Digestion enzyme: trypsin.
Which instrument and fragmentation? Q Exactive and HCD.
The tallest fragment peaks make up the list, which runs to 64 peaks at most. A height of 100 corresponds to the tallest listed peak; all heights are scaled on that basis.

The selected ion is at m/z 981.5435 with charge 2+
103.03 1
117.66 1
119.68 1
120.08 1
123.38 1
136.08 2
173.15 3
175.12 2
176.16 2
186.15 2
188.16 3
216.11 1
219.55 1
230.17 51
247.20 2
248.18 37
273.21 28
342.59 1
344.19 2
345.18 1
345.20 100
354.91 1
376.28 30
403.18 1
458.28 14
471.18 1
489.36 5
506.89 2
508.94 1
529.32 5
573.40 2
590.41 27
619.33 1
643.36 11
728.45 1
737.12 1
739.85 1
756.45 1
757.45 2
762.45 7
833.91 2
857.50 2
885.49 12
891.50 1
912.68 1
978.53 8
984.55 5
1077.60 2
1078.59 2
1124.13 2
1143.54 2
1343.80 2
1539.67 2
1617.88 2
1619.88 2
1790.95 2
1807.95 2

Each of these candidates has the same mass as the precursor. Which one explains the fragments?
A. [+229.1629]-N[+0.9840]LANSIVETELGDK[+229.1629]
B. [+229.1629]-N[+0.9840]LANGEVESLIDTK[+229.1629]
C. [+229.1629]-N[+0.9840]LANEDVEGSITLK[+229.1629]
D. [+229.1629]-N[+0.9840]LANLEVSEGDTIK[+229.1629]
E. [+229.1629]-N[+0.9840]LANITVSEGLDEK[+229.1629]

[+229.1629]-N[+0.9840]LANLEVSEGDTIK[+229.1629], listed as D. Matched b and y fragment ions: 7 for A, 6 for B, 8 for C, 14 for D and 8 for E.

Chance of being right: 0.99
Fragment annotation:
m/z 230.17: tag ion
m/z 345.20: b1
m/z 376.28: y1
m/z 458.28: b2
m/z 489.36: y2
m/z 529.32: b3
m/z 590.41: y3
m/z 643.36: b4
m/z 762.45: y5
m/z 857.50: a6
m/z 885.49: b6
m/z 891.50: y6
m/z 978.53: y7
m/z 984.55: b7
m/z 1077.60: y8
m/z 1078.59: y8 iso1
m/z 1617.88: y13